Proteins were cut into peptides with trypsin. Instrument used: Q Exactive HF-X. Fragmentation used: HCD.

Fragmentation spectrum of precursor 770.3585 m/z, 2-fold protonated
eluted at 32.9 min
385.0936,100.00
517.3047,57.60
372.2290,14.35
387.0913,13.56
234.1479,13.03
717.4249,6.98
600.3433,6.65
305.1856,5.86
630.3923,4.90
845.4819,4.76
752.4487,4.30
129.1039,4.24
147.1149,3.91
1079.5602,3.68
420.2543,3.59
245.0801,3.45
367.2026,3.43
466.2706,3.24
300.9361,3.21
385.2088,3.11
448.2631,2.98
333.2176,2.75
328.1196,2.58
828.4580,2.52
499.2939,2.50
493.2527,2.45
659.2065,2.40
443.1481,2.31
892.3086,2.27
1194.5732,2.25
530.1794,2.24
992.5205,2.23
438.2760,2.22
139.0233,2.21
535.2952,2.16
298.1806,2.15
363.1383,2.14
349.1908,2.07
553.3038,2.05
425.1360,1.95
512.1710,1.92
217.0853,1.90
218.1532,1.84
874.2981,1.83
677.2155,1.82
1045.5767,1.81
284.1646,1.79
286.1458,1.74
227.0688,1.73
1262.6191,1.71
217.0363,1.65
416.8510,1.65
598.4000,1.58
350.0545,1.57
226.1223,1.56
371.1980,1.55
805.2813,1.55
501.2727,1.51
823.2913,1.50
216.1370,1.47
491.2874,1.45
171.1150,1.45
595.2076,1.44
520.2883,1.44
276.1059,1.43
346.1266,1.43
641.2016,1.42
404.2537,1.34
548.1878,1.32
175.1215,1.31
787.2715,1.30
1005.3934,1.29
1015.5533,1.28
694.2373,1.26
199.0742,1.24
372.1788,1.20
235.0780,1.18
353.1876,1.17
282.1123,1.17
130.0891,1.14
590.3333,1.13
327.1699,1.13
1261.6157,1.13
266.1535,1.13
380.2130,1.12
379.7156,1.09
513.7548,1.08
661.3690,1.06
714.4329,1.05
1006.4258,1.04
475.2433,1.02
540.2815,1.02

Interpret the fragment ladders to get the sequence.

The precursor's neutral mass is 1538.702 Da, given m/z 770.3585 and charge 2+.

The y series is read from the C-terminus and starts from water plus a proton (19.018):
y1 147.1149: +128.0971 = K
y2 234.1479: +87.0330 = S
y3 333.2176: +99.0697 = V
y4 420.2543: +87.0367 = S
y5 517.3047: +97.0504 = P
y6 630.3923: +113.0876 = L/I
y7 717.4249: +87.0326 = S
y8 845.4819: +128.0570 = Q
y9 992.5205: +147.0386 = M(+15.99)
y10 1079.5602: +87.0397 = S
y11 1194.5732: +115.0130 = D
Gap from the last y ion to MH+: 345.14 = residues not identified by this step

b ladder (N-terminus first), start = proton (1.007):
b2 245.0801: +244.0728 = perhaps D + E, or M(+15.99) + P (order unknown)
b3 346.1266: +101.0465 = T
b5 548.1878: +202.0612 = perhaps A + M, or C + V, or D + S (order unknown)
b7 823.2913: +275.1035 = perhaps M(+15.99) + Q (order unknown)

Partial sequence: <244.0728>TDSM(+15.99)QSLPSVSK. Mass does not tell L from I, so L stands for either.

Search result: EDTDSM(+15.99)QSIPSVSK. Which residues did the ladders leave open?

ED weighs 244.070, for the gap of 244.0728.
Its calculated mass is 1538.677 Da, and the precursor gives 1538.702.

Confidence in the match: confident
Annotation:
517.30	y5+
234.15	y2+
717.42	y7+
630.39	y6+
845.48	y8+
129.10	y1-H2O+
147.11	y1+
1079.56	y10+
420.25	y4+
245.08	b2+
333.22	y3+
328.12	b3-H2O+
828.46	y8-NH3+
499.29	y5-H2O+
443.15	b4-H2O+
892.31	b8-H2O+
1194.57	y11+
530.18	b5-H2O+
992.52	y9+
298.18	internal-SIP
363.14	internal-SM(+15.99)Q
217.09	a2+
677.22	b6-H2O+
284.16	internal-PSV
227.07	b2-H2O+
371.20	internal-PSVS
805.28	b7-H2O+
823.29	b7+
216.14	y2-H2O+
346.13	b3+
548.19	b5+
1005.39	b9-H2O+
1015.55	y10-CH4SO+
130.09	y1-NH3+
266.15	internal-PSV-H2O
540.28	y10++